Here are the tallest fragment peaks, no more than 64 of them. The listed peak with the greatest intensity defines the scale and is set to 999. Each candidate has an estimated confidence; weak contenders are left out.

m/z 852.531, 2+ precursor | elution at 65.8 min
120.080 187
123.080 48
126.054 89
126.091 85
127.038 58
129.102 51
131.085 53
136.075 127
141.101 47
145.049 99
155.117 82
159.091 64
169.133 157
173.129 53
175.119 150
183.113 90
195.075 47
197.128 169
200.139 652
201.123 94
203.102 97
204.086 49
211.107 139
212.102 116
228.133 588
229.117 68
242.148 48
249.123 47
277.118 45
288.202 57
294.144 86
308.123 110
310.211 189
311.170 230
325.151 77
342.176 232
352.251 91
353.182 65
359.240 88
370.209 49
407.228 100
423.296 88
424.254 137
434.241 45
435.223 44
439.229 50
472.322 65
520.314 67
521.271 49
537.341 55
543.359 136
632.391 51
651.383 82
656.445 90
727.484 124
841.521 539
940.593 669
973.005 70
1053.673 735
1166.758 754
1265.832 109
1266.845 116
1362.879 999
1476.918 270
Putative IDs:
* NINPVLLVNALALAIR 99%
Modified residues: none; Chemical formula: C78H138N22O20; Explained intensity: 77%; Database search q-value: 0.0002; Source protein: Fat-body protein 1 (Fbp1, Q04691); Position in protein: 138-153; Organism: Drosophila melanogaster; Neutral mass: 1703.047 Da; Residues the ladder does not order: N1-I2
Labelled peaks:
169.133	int PV-CO
175.119	y1
197.128	int PV
200.139	a2
211.107	b2-NH3
212.102	int NP
228.133	b2
288.202	y2
310.211	int PVL
311.170	int NPV
325.151	b3-NH3
342.176	b3
359.240	y3
370.209	int NALA
423.296	int PVLL
424.254	int INPV
439.229	b4
472.322	y4
521.271	b5-NH3
543.359	y5
651.383	b6
656.445	y6
727.484	y7
841.521	y8
940.593	y9
1053.673	y10
1166.758	y11
1265.832	y12
1266.845	y12 iso1
1362.879	y13
1476.918	y14

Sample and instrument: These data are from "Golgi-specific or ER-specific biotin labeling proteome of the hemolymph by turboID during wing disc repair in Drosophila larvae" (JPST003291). Source organism: Drosophila melanogaster. The sample: material: larval hemolymph; genotype: fat body Mgat2-V5-TurboID (Golgi-targeted); treatment: wing disc ablation. Digested with trypsin. Acquisition details: instrument Q Exactive, fragmentation HCD.